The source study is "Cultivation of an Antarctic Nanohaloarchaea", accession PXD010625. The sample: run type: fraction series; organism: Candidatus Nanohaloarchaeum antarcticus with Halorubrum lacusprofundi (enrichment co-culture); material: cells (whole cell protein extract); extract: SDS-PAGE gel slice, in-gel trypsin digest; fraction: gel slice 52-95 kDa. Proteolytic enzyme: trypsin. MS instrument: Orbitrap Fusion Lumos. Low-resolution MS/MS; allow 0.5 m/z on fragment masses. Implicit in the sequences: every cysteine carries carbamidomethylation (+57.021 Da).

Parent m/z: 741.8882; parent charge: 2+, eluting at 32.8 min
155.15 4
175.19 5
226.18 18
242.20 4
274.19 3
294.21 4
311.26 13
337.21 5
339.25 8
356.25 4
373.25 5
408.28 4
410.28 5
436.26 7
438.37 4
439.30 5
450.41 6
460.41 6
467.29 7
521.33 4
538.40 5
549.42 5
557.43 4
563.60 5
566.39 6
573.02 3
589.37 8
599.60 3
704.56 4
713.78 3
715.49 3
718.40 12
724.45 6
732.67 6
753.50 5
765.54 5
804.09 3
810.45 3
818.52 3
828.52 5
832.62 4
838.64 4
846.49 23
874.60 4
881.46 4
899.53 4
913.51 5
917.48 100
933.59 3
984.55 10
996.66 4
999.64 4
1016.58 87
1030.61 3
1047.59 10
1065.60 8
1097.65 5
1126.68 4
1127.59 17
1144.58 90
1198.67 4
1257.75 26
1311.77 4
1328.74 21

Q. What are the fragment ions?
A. 175.19 (y(1) +R) | 274.19 (y(2) +V) | 460.41 (y(3) +W) | 589.37 (y(4) +E) | 718.40 (y(5) +E) | 846.49 (y(6) +Q) | 917.48 (y(7) +A) | 1016.58 (y(8) +V) | 1144.58 (y(9) +Q) | 573.02 (y(9)++) | 1257.75 (y(10) +L) | 1328.74 (y(11) +A) | 155.15 (b(2) +GP) | 226.18 (b(3) +A) | 339.25 (b(4) +L) | 467.29 (b(5) +Q) | 566.39 (b(6) +V) | 765.54 (b(8) +AQ) | 828.52 (y(6)-H2O) | 899.53 (y(7)-H2O) | 999.64 (y(8)-NH3) | 1126.68 (y(9)-H2O) | 1127.59 (y(9)-NH3) | 1311.77 (y(11)-NH3) | 549.42 (b(6)-NH3) | 311.26 (a(4)) | 439.30 (a(5)) | 538.40 (a(6))

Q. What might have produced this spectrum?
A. GPALQVAQEEWVR
ID confidence: confident